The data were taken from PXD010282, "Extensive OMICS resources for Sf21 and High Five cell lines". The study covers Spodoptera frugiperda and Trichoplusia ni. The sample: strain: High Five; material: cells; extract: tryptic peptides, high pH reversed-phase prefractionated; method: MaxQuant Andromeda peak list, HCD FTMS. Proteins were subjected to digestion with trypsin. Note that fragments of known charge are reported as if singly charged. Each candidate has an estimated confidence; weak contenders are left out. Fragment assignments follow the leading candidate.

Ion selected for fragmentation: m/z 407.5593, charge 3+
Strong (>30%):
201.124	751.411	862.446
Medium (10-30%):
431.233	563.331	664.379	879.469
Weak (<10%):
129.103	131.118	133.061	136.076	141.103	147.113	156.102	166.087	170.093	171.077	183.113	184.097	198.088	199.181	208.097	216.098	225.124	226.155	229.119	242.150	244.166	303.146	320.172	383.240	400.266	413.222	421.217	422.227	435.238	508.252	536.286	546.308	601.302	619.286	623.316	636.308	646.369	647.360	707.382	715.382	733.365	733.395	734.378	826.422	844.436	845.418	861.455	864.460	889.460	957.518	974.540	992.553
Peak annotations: 147.113 [y1 +K], 244.166 [y2 +P], 400.266 [y3 +R], 563.331 [y4 +Y], 664.379 [y5 +T], 751.411 [y6 +S], 879.469 [y7 +Q], 992.553 [y8 +I], 229.119 [b2 +DI], 129.103 [y1-18], 226.155 [y2-18], 383.240 [y3-17], 546.308 [y4-17], 646.369 [y5-18], 733.395 [y6-18], 734.378 [y6-17], 861.455 [y7-18], 862.446 [y7-17], 431.233 [y7-18(2+)], 974.540 [y8-18], 201.124 [a2], 198.088 [internal QS-18], 216.098 [internal QS], 242.150 [internal IQ], 320.172 [internal YR], 421.217 [internal TYR], 508.252 [internal STYR], 136.076 [imm Y]
Sequence: DIIQSTYRPK
Posterior probability: 99%
Molecular formula: C54H89N15O17
Calculated monoisotopic mass: 1219.6561 Da
Error: -0.0 ppm
From protein: Protein FAM98A (LOC113505056, A0A7E5WRW4)
Protein's organism: Trichoplusia ni
Precursor neutral mass: 1219.656 Da
Residues whose order the peaks leave open: D1-I2